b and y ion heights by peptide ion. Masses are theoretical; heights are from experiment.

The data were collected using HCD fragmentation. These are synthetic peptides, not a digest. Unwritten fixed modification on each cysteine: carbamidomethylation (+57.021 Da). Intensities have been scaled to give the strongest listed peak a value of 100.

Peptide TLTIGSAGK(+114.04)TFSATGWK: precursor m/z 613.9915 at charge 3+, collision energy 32
147.113 39 y(1)
215.139 94 b(2)
316.187 23 b(3)
333.192 13 y(2)
390.214 28 y(3)
472.264 5 b(9)++
491.261 30 y(4)
562.298 28 y(5)
570.296 18 y(9)++
598.807 15 y(10)++
634.325 17 y(11)++
649.330 77 y(6)
677.841 20 y(12)++
706.352 49 y(13)++
762.894 20 y(14)++
796.399 63 y(7)
813.418 36 y(15)++
897.446 100 y(8)
1139.584 13 y(9)
1196.606 40 y(10)
1267.643 15 y(11)
1411.696 20 y(13)

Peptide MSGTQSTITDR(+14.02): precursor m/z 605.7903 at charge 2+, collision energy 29
189.135 10 y(1)
219.080 18 b(2)
276.101 6 b(3)
304.162 5 y(2)
377.149 10 b(4)
405.209 24 y(3)
417.719 5 y(7)++
505.208 7 b(5)
518.293 19 y(4)
540.270 8 y(10)++
592.240 1 b(6)
619.341 41 y(5)
706.373 100 y(6)
834.432 49 y(7)
935.479 15 y(8)
992.501 40 y(9)
1079.533 27 y(10)

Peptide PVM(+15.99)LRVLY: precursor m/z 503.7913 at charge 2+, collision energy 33
182.081 25 y(1)
197.128 36 b(2)
295.165 6 y(2)
307.178 19 b(5)++
344.164 11 b(3)
356.712 24 b(6)++
413.254 17 b(7)++
455.265 4 y(7)++
550.335 10 y(4)
613.349 8 b(5)
663.419 31 y(5)
712.417 16 b(6)
810.454 100 y(6)
825.502 10 b(7)
909.523 49 y(7)

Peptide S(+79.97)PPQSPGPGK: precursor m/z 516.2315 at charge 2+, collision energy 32
147.113 9 y(1)
301.187 10 y(3)
358.208 5 y(4)
384.206 28 y(8)++
432.732 55 y(9)++
455.261 46 y(5)
542.293 20 y(6)
670.352 63 y(7)
767.405 100 y(8)
864.457 3 y(9)

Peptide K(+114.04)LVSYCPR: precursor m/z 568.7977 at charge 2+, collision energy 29
175.119 4 y(1)
272.172 6 y(2)
356.229 16 b(2)
432.202 6 y(3)
455.298 18 b(3)
542.330 2 b(4)
595.266 8 y(4)
682.298 48 y(5)
705.393 1 b(5)
781.366 100 y(6)
865.424 1 b(6)
894.450 23 y(7)

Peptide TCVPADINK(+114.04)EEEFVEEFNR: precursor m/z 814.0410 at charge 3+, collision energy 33
175.119 7 y(1)
262.086 100 b(2)
289.162 7 y(2)
361.154 15 b(3)
436.230 17 y(3)
529.244 1 b(5)
565.273 20 y(4)
694.315 42 y(5)
785.363 4 y(11)++
793.384 28 y(6)
842.384 3 y(12)++
898.926 2 y(13)++
940.452 31 y(7)
956.440 2 y(14)++
1040.484 35 y(16)++
1069.495 25 y(8)
1090.019 4 y(17)++
1198.537 34 y(9)
1327.580 37 y(10)
1569.718 12 y(11)
1683.761 14 y(12)
1796.845 2 y(13)
1911.872 2 y(14)

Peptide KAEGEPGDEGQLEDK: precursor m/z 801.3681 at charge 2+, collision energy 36
147.113 21 y(1)
200.139 13 b(2)
262.140 44 y(2)
329.182 16 b(3)
386.203 8 b(4)
391.182 15 y(3)
485.709 1 b(10)++
504.266 24 y(4)
515.246 45 b(5)
544.249 11 y(10)++
612.299 2 b(6)
632.325 4 y(5)
669.320 13 b(7)
689.346 23 y(6)
784.347 16 b(8)
818.389 23 y(7)
913.390 7 b(9)
933.416 6 y(8)
970.411 7 b(10)
990.437 13 y(9)
1087.490 100 y(10)
1098.470 16 b(11)
1211.554 4 b(12)
1216.533 2 y(11)
1273.554 12 y(12)
1340.596 4 b(13)
1402.597 6 y(13)
1455.623 3 b(14)
1473.634 8 y(14)

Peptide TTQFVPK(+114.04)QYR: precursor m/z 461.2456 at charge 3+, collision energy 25
203.103 8 b(2)
331.161 5 b(3)
338.182 5 y(2)
403.219 100 y(5)++
452.754 6 y(6)++
466.241 10 y(3)
478.230 11 b(4)
526.288 2 y(7)++
577.298 3 b(5)
590.317 3 y(8)++
640.841 1 y(9)++
708.379 4 y(4)
805.432 29 y(5)
904.500 3 y(6)
1051.568 1 y(7)